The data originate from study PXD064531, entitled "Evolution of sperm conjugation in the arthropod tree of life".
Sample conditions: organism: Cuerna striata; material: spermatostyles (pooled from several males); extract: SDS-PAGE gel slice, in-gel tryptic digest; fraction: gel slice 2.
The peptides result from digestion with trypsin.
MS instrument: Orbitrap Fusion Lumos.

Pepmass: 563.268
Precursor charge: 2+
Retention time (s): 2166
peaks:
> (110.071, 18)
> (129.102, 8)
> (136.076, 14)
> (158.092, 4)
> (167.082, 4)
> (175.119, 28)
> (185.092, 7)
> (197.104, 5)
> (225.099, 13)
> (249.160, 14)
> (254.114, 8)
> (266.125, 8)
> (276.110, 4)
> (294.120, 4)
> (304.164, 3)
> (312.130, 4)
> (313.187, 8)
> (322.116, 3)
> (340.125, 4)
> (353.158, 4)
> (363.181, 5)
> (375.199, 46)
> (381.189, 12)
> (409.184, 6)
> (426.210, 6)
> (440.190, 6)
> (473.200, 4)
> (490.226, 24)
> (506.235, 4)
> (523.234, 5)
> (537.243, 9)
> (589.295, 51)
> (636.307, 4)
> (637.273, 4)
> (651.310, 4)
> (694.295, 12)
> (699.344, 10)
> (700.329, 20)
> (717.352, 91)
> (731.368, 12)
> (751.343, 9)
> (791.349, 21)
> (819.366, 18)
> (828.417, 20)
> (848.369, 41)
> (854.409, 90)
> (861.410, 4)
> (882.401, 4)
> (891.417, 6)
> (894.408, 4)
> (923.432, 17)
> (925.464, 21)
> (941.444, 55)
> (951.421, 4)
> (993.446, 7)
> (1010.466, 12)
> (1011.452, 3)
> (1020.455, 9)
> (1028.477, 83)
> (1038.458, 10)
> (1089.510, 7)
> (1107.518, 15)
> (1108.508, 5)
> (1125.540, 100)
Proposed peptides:
1. PSSHQVDAER 0.99
Matched intensity: 62%
Bond coverage: 9 of 9
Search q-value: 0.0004
Source protein: Amine oxidase domain-containing protein (g.27989, A0A1B6H337)
Protein positions: 232-241
Measured neutral mass: 1124.521 Da
Order not fixed by the main ion series: none
Identified fragments: y6 at 717.352, y7 at 854.409, y9 at 1028.477, y8 at 941.444, y5 at 589.295, y3 at 375.199, y1 at 175.119, y4 at 490.226, y6-NH3 at 700.329, immonium H at 110.071, y8-H2O at 923.432, int. SH at 225.099, a4 at 381.189, y9-H2O at 1010.466, y6-H2O at 699.344, b7 at 751.343, b5 at 537.243, b3-H2O at 254.114, int. HQ at 266.125, b2 at 185.092, int. SSHQ at 440.190, b4 at 409.184, int. SH-CO at 197.104, int. SSH-H2O at 294.120, b9 at 951.421, int. SHQ at 353.158, b2-H2O at 167.082, y4-NH3 at 473.200, int. SSH at 312.130, y1-NH3 at 158.092, b6 at 636.307, y9-NH3 at 1011.452, y2 at 304.164